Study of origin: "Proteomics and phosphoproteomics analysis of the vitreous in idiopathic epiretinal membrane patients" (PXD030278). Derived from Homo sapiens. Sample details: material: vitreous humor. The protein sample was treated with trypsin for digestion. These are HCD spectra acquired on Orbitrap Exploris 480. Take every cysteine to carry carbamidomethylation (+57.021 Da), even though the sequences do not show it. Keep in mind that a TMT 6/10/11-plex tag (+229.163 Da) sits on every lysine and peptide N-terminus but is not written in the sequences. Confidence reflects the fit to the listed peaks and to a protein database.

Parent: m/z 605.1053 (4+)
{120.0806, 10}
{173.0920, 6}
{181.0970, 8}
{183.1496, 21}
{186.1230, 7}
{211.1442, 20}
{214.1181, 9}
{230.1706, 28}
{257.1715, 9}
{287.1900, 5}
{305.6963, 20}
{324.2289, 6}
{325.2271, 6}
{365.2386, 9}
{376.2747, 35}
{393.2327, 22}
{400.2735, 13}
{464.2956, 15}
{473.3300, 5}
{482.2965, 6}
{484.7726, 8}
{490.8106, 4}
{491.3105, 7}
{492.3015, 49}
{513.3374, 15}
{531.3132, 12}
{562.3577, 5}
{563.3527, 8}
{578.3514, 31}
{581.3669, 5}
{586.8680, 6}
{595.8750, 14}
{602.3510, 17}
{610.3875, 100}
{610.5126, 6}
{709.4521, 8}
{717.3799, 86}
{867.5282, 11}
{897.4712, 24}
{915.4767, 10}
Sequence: GIMADPTVNVPLLGTVPHK (99%)
Modifications: only the fixed ones; Precursor mass error: +0.1 ppm; Bonds covered: 14 of 18; Taxon: Homo sapiens; Precursor neutral mass: 2416.392 Da; Order not shown by the fragments: P6-T7, V8-V10, G14-T15
Peak identities: 376.2747 -> y1; 513.3374 -> y2; 257.1715 -> y2 2+; 610.3875 -> y3; 305.6963 -> y3 2+; 709.4521 -> y4; 867.5282 -> y6; 490.8106 -> y7 2+; 365.2386 -> y8 3+; 595.8750 -> y9 2+; 287.1900 -> b1; 400.2735 -> b2; 531.3132 -> b3; 602.3510 -> b4; 717.3799 -> b5; 915.4767 -> b7; 482.2965 -> y7-NH3 2+; 586.8680 -> y9-H2O 2+; 897.4712 -> b7-H2O; 183.1496 -> int. PL-CO; 186.1230 -> int. VN-CO; 211.1442 -> int. PL; 214.1181 -> int. VN; 324.2289 -> int. PLL; 581.3669 -> int. PLLGTV; 230.1706 -> whole tag